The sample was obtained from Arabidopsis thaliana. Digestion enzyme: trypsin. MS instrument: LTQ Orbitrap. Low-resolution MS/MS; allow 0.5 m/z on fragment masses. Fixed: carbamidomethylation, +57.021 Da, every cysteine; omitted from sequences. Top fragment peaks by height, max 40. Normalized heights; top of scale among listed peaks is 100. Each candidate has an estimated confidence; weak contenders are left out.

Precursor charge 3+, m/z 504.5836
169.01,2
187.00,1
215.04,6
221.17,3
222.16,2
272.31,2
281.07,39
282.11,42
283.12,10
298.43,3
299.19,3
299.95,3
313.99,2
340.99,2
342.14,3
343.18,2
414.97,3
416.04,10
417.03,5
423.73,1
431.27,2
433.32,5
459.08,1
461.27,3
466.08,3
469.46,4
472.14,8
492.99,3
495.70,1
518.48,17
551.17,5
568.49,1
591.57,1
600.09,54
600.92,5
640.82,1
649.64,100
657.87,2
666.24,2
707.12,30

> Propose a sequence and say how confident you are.
VDVYNRVNS[Phospho]IPR
P(correct): 99%

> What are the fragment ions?
b2 (215.04), y2 (272.31), y7^2+ (461.27), y8-H3PO4^2+ (469.46), y8^2+ (518.48), y9^2+ (600.09), y10^2+ (649.64), y11-H3PO4^2+ (657.87), y5 (666.24), y11^2+ (707.12)